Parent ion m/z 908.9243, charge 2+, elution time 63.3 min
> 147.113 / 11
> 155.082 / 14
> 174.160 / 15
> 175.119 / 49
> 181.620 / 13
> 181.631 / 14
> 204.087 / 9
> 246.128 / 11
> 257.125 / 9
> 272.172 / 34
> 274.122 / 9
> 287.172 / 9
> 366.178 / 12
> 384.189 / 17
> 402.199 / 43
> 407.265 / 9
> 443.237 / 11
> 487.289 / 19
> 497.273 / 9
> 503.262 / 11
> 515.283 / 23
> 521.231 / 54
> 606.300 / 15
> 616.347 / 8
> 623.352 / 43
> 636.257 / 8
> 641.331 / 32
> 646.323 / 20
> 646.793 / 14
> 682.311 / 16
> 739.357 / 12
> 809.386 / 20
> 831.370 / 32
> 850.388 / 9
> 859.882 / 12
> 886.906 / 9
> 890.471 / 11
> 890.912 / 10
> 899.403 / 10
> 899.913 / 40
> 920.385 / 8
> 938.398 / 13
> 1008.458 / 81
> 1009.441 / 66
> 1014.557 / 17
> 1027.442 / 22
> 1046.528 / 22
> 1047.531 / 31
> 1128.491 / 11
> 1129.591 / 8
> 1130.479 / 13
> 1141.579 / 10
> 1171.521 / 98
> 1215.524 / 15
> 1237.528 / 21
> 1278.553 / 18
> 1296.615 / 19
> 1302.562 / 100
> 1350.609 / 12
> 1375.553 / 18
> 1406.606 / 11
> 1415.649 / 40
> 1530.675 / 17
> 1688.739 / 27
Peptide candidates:
- KGTDIMYTGTIDC[+57.0215]WR: 0.99
Modified residues: carbamidomethylation on C13
Theoretical neutral mass: 1815.8284 Da
Backbone bonds with an ion: 10 of 14
Residues the ladder does not order: G2-T3, T8-G9, T10-I11, C13-W14
Fragment ions:
y10	1302.562
y9	1171.521
y8	1008.458
y3	521.231
y1	175.119
b4	402.199
y11	1415.649
p-H2O²⁺	899.913
y14	1688.739
b5	515.283
b7	809.386
b6	646.323
b12	1296.615
a5	487.289
b4-H2O	384.189
y12	1530.675
b3	287.172
b5-H2O	497.273
y6	850.388
y4	636.257

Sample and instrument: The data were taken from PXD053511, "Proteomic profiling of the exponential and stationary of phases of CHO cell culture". The sample originates from Cricetulus griseus. Experimental condition: strain: CHO-K1GS (non-antibody producing); material: cell pellet; medium: CD FortiCHO with 4 mM L-glutamine; treatment: cycloheximide before harvest; dose: 100 µg/ml for 5 min; time: 96 h (exponential phase). Digestion: trypsin. Mass spectrometer Orbitrap Eclipse, fragmentation HCD.